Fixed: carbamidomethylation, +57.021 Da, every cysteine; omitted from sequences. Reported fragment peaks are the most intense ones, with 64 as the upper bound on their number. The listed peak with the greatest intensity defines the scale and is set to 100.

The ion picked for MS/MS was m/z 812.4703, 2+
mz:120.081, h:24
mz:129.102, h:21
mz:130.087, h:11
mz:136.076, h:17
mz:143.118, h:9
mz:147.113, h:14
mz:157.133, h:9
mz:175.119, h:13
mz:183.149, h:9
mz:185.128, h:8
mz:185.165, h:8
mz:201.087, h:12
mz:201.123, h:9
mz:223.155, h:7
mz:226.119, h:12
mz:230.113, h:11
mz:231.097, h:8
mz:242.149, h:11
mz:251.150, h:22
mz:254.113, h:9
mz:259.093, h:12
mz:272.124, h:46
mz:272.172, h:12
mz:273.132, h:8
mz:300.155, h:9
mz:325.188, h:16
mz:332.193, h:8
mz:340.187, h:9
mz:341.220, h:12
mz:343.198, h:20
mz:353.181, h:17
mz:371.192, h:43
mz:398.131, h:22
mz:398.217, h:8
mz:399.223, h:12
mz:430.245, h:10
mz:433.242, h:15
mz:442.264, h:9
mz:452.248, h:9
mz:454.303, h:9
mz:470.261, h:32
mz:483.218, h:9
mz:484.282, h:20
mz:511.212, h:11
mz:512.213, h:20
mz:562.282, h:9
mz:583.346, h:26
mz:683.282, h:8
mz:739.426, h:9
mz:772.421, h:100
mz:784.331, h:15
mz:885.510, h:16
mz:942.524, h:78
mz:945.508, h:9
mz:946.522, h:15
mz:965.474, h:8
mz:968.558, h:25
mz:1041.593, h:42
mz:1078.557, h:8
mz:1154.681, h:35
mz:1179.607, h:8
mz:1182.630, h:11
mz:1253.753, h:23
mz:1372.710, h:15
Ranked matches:
1) EAAVVLVGIPLETGQK (prob. 99%)
Mods: none
Elemental formula: C73H126N18O23
Monoisotopic mass: 1622.9243 Da
Explained intensity: 57%
Cleavages seen: 12 of 15
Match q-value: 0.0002
Taxon: Psylliodes chrysocephalus
Observed mass: 1622.926 Da
Residues the ladder does not order: E1-A2, P10-L11, G14-Q15
Fragment assignments:
129.10: y1-H2O
130.09: y1-NH3
147.11: y1
201.09: b2
231.10: ET internal
242.15: AAV internal
254.11: b3-H2O
272.12: b3
332.19: y3
340.19: PLE internal
341.22: AAVV internal
343.20: a4
353.18: b4-H2O
371.19: b4
433.24: y4
442.26: a5
452.25: b5-H2O
470.26: b5
562.28: y5
583.35: b6
772.42: y7
885.51: y8
942.52: y9
1041.59: y10
1154.68: y11
1253.75: y12

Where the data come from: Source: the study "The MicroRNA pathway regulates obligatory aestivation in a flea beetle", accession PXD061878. Species sampled: Psylliodes chrysocephalus. Sample details: material: whole body, adult females (pool of 4). enzyme=trypsin. Instrument: Q Exactive; fragmentation: HCD.